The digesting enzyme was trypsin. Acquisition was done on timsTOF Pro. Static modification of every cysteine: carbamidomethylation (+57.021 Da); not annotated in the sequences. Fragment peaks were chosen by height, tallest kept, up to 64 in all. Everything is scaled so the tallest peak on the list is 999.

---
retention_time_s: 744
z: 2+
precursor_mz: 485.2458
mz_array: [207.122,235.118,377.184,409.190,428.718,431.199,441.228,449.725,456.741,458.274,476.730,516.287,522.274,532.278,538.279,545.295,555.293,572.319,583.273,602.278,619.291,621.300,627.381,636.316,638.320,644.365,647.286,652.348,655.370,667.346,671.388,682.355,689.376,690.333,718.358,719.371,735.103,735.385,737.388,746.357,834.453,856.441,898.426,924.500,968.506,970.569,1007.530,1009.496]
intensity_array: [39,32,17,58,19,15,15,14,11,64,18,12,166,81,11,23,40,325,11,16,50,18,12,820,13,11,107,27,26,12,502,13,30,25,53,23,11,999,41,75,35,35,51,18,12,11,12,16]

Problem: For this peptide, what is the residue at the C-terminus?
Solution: Residue: arginine (R).

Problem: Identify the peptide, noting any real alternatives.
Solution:
- AYVNIM(ox)SR, 0.99

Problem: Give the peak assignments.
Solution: 377.18 YVN internal; 409.19 y3+; 431.20 b4-NH3+; 449.73 y7++; 458.27 y4-CH4SO+; 476.73 p-NH3++; 522.27 y4+; 572.32 y5-CH4SO+; 619.29 y5-NH3+; 636.32 y5+; 671.39 y6-CH4SO+; 690.33 b6-H2O+; 718.36 y6-NH3+; 735.39 y6+; 834.45 y7-CH4SO+